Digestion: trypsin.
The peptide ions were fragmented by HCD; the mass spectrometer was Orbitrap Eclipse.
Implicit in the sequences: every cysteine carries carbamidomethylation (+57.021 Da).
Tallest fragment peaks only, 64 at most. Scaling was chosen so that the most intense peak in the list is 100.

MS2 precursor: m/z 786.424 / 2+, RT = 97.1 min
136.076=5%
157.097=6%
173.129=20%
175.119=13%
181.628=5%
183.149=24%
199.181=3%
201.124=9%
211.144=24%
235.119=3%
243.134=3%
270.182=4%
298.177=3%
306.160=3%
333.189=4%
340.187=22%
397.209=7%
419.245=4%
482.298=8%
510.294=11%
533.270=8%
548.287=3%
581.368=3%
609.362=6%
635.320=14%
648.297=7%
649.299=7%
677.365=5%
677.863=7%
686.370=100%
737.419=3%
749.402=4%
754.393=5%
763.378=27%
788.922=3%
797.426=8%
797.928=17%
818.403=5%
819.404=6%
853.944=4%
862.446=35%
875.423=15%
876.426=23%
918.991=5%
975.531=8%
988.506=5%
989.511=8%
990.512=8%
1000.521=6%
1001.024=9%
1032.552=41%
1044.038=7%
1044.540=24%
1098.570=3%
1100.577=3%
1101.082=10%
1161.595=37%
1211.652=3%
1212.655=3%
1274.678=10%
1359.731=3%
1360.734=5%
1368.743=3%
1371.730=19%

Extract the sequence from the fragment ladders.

The 2+ precursor ion, m/z 786.424, has neutral mass 1570.833 Da.

y ladder, read from the C-terminal end, beginning with water plus a proton (19.018):
y1 175.119: +156.101 = R
y2 306.160: +131.041 = M
y3 419.245: +113.085 = L/I
y4 548.287: +129.042 = E
y5 635.320: +87.033 = S
y6 763.378: +128.058 = Q
y7 862.446: +99.068 = V
y8 975.531: +113.085 = L/I
y9 1032.552: +57.021 = G
y10 1161.595: +129.043 = E
y11 1274.678: +113.083 = L/I
y12 1371.730: +97.052 = P
Last y ion to MH+: 200.11 = tentatively L/I + S, or T + V, order unknown

b ladder, starting at 1.007 for a proton, read from the N-terminus:
b2 201.124: +200.117 = tentatively L/I + S, or T + V, order unknown
b3 298.177: +97.053 = P

Reading, N- to C-terminus: [gap 200.117]PLEGLVQSELMR (unresolved stretches are given as masses). Any L could be I.

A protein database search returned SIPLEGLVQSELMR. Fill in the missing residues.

The gap of 200.117 is SI, calculated 200.116.
The whole peptide comes to 1570.839 Da, against 1570.833 measured.

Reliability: probable, 90%
Ion assignments: 173.129: a(2)+, 175.119: y(1)+, 183.149: internal-IP-CO, 201.124: b(2)+, 211.144: internal-IP, 243.134: internal-LE, 270.182: a(3)+, 298.177: b(3)+, 306.160: y(2)+, 340.187: internal-PLE, 397.209: internal-PLEG, 419.245: y(3)+, 510.294: internal-PLEGL, 548.287: y(4)+, 609.362: internal-PLEGLV, 635.320: y(5)+, 677.365: y(12)-H2O++, 677.863: y(12)-NH3++, 686.370: y(12)++, 763.378: y(6)+, 862.446: y(7)+, 975.531: y(8)+, 1032.552: y(9)+, 1161.595: y(10)+, 1274.678: y(11)+, 1371.730: y(12)+